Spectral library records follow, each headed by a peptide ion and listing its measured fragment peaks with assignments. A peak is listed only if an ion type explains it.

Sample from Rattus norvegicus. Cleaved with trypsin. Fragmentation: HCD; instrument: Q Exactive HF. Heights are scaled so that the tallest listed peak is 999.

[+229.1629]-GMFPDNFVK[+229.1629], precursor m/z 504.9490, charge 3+
104.05:59 <imm. M>
120.08:774 <imm. F>
185.09:26 <int(PD-CO)>
213.09:93 <int(PD)>
230.17:224 <cleaved tag>
287.19:28 <b1>
327.13:84 <int(PDN)>
376.28:999 <y1>
390.24:40 <a2>
418.23:171 <b2>
475.35:473 <y2>
537.31:107 <a3>
565.30:526 <b3>
622.42:83 <y3>
736.46:25 <y4>
777.38:198 <b5>
851.48:20 <y5>
863.43:26 <a6>
891.43:207 <b6>
1038.50:24 <b7>
Conf.: very strong

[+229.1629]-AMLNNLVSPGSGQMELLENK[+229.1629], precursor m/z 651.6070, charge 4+
102.06:128 <imm. E>
104.05:203 <imm. M>
230.17:354 <cleaved tag>
243.13:74 <int(EL)>
376.28:825 <y1>
427.19:78 <int(PGSGQ)>
432.25:205 <b2>
490.32:462 <y2>
545.33:176 <b3>
601.35:114 <y3-H2O>
619.37:720 <y3>
659.38:330 <b4>
732.45:330 <y4>
745.43:92 <a5>
766.41:277 <y12(2+)>
773.42:999 <b5>
809.92:84 <y13(2+)>
845.53:200 <y5>
886.50:311 <b6>
974.57:116 <y6>
985.57:190 <b7>
1072.60:127 <b8>
1105.61:103 <y7>
Conf.: very strong

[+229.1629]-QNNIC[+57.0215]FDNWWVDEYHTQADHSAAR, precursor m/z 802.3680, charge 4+
110.07:999 <imm. H>
120.08:596 <imm. F>
133.04:285 <imm. C(cam)>
136.08:292 <imm. Y>
159.09:786 <imm. W>
175.12:350 <y1>
230.17:759 <cleaved tag>
541.28:486 <y5>
586.32:655 <b3>
699.40:670 <b4>
750.82:343 <y13(2+)>
800.37:382 <y14(2+)>
859.43:369 <b5>
893.39:331 <y15(2+)>
956.45:286 <y9>
1093.50:249 <y10>
1176.52:363 <b16(2+)>
1235.57:288 <b8>
Conf.: very strong

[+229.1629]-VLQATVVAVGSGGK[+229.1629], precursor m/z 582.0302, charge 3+
101.07:121 <imm. Q>
230.17:999 <cleaved tag>
376.28:833 <y1>
433.30:261 <y2>
442.32:82 <b2>
490.32:463 <y3>
570.38:96 <b3>
577.35:415 <y4>
616.36:124 <y5-H2O>
634.37:932 <y5>
641.42:108 <b4>
724.46:319 <b5-H2O>
733.44:197 <y6>
742.47:367 <b5>
804.48:127 <y7>
823.53:114 <b6-H2O>
841.54:474 <b6>
940.60:139 <b7>
1011.64:151 <b8>
Conf.: strong